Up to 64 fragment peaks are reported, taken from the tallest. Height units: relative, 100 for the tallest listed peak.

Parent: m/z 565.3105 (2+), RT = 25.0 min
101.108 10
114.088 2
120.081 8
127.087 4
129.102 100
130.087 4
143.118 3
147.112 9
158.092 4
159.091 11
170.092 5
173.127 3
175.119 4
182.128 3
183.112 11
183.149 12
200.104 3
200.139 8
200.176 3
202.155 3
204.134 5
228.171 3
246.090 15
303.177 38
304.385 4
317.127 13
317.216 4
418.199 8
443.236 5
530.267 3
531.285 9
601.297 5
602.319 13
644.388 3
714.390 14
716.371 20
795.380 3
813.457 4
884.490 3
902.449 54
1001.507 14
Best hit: KVWNALDAGR
Estimated confidence: 99%
PTMs: none | Error: +2.2 ppm | Backbone bonds with an ion: 8 of 9 | Measured neutral mass: 1128.606 Da | Residues whose order the peaks leave open: A8-G9
Fragment ions:
ion	m/z
y1	175.119
y3	303.177
y4	418.199
y5	531.285
y6	602.319
y7	716.371
y8	902.449
y9	1001.507
b2	228.171
y1-NH3	158.092
a1	101.108
a2	200.176
imm W	159.091

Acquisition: The sample was taken from Prorocentrum donghaiense. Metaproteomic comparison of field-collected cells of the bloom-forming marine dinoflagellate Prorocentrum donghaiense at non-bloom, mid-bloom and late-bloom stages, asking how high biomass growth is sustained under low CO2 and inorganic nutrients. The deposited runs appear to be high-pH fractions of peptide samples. Sample details: material: cells (field phytoplankton); setting: coastal sea, dinoflagellate bloom area; extract: tryptic peptides, high-pH reversed-phase fraction. The proteins underwent trypsin digestion. Spectra were recorded on Q Exactive HF using HCD fragmentation.